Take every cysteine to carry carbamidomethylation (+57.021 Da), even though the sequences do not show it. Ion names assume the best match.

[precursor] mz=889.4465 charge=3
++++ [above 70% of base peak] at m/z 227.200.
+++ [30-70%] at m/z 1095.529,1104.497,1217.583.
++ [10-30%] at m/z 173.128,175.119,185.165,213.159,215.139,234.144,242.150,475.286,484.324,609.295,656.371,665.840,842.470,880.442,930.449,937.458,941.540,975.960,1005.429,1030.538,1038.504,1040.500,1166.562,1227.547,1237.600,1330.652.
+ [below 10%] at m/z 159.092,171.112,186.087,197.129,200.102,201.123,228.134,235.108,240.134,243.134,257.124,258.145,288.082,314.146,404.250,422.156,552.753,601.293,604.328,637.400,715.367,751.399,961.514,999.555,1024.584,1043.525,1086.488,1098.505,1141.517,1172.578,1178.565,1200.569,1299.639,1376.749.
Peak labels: 234.144 (y2); 404.250 (y4); 475.286 (y5); 604.328 (y6); 751.399 (y7); 880.442 (y8); 937.458 (y9); 1038.504 (y10); 1095.529 (y11); 1166.562 (y12); 1237.600 (y13); 215.139 (b2); 1005.429 (b10); 1104.497 (b11); 1217.583 (b12); 1330.652 (b13); 197.129 (b2-H2O); 1086.488 (b11-H2O); 1200.569 (b12-NH3); 200.102 (AAG internal); 240.134 (GIS-H2O internal); 242.150 (VAA internal); 258.145 (GIS internal)
ID: ITGTSQADCAVLIVAAGTGEFEAGISK
Assignment confidence: very strong, 99%
Calculated mass: 2665.3269 Da
Share of listed intensity explained: 38%
Bond coverage: 16 of 26
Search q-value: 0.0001
Observed mass: 2665.318 Da

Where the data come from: The sample was sourced from Drosophila melanogaster. The peptides come from proteins digested with trypsin. Recorded with HCD fragmentation (instrument: Orbitrap Eclipse).